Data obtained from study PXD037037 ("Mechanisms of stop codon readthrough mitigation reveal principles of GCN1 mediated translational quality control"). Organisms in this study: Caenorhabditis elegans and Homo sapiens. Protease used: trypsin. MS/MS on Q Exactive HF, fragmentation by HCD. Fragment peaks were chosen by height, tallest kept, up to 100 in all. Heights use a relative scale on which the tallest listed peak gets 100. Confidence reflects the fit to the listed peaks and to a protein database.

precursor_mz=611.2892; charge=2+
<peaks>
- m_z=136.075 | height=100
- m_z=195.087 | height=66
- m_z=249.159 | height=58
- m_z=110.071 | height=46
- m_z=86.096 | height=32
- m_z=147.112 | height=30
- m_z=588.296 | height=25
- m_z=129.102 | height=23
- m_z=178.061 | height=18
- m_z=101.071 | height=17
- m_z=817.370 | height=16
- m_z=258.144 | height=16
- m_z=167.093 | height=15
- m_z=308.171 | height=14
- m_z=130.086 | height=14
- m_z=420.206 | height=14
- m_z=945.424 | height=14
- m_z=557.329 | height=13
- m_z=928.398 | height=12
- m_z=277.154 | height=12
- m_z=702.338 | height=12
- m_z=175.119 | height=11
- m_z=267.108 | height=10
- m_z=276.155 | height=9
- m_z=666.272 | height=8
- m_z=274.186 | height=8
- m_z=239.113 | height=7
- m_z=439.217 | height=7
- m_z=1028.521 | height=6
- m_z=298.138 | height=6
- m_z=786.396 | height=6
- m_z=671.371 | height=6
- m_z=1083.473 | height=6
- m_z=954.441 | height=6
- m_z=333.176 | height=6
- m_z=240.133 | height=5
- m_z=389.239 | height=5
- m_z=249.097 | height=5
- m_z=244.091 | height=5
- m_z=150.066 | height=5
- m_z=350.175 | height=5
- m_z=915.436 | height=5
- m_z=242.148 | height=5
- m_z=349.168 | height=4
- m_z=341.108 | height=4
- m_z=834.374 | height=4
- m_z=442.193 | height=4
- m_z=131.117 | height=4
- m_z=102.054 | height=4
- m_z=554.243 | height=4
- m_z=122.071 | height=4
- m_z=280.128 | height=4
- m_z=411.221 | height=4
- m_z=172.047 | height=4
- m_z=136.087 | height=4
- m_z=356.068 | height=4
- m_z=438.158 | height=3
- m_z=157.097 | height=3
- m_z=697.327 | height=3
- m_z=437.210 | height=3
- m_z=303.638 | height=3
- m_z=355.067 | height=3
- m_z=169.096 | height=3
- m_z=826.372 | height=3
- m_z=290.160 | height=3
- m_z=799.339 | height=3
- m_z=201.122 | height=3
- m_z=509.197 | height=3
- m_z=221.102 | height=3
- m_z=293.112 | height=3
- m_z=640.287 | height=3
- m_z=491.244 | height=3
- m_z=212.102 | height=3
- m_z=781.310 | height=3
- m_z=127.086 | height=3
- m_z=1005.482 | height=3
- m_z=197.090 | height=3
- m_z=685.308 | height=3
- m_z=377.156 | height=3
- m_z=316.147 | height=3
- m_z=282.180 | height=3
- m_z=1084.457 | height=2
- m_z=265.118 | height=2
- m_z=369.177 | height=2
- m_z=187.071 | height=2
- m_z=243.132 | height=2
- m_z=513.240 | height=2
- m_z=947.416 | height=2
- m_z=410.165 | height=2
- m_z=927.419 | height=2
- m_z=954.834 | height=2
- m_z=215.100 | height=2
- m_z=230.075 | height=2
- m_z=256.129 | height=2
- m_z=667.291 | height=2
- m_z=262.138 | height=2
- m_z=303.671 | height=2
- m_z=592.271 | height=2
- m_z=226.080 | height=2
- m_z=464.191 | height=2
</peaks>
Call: YLQDNPASGEK - firm, 99%
Molecular formula: C52H80N14O20
Calculated mass: 1220.5673 Da
Protein: Lanosterol 14-alpha demethylase (CYP51A1, Q16850)
Protein positions: 432-442
Organism: Homo sapiens
Measured neutral mass: 1220.564 Da
Order not shown by the fragments: Y1-L2
Ions assigned:
mz,ion
86.096,imm L/I
101.071,imm Q
102.054,imm E
129.102,y(1)-H2O
130.086,y(1)-NH3
136.075,imm Y
147.112,y(1)
169.096,int(PA)
187.071,int(GE)
212.102,int(NP)
230.075,int(DN)
242.148,int(LQ)
244.091,int(QD)
249.159,a(2)
256.129,int(PAS)
258.144,y(2)-H2O
276.155,y(2)
277.154,b(2)
316.147,y(3)-NH3
333.176,y(3)
420.206,y(4)
442.193,int(PASGE)
491.244,y(5)
588.296,y(6)
685.308,y(7)-NH3
702.338,y(7)
817.370,y(8)
927.419,y(9)-H2O
945.424,y(9)